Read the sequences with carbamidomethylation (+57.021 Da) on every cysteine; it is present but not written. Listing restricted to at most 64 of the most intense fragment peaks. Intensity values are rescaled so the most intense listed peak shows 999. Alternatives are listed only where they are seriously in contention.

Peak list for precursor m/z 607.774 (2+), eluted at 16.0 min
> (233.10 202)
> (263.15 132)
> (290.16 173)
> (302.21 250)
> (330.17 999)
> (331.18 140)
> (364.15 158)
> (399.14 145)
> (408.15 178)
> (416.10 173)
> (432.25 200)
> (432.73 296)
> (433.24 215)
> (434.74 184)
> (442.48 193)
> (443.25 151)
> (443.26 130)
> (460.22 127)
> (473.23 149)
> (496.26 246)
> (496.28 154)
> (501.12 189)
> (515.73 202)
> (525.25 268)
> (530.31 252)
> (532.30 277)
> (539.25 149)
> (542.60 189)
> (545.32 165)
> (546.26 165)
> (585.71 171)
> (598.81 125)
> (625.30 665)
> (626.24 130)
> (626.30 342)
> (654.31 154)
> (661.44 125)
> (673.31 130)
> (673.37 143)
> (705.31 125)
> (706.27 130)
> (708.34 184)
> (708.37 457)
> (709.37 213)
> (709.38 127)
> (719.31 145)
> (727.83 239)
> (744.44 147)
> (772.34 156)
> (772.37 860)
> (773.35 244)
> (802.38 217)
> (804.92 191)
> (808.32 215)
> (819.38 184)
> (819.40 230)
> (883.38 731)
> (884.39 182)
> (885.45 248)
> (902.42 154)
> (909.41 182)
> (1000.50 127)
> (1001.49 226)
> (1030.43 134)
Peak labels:
- y4, 496.26
- y5, 625.30
- y6, 772.37
- y7, 885.45
- y8, 1000.50
- b3, 330.17
- b4, 443.25
- b6, 719.31
- a3, 302.21
- prec-H2O 2+, 598.81
- y5 13C, 626.24
- y6 13C, 773.35
Best candidate: DVDLFEM[Oxidation]SSR
Confidence: high
Modified residues: oxidation on M7
Formula: C50H79N13O20S
Share of listed intensity explained: 29%
Bonds covered: 5 of 9
Observed mass: 1213.533 Da
Stretches of unproven order: D1-V2, M7-R10

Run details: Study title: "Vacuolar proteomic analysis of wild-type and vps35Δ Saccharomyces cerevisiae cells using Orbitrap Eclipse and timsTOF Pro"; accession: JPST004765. This sample is of Saccharomyces cerevisiae origin. Sample conditions: strain: BY4741; material: isolated vacuoles; genotype: wild type; time: stationary phase. Proteins were proteolysed with trypsin. Fragment m/z values are accurate only to about 0.5.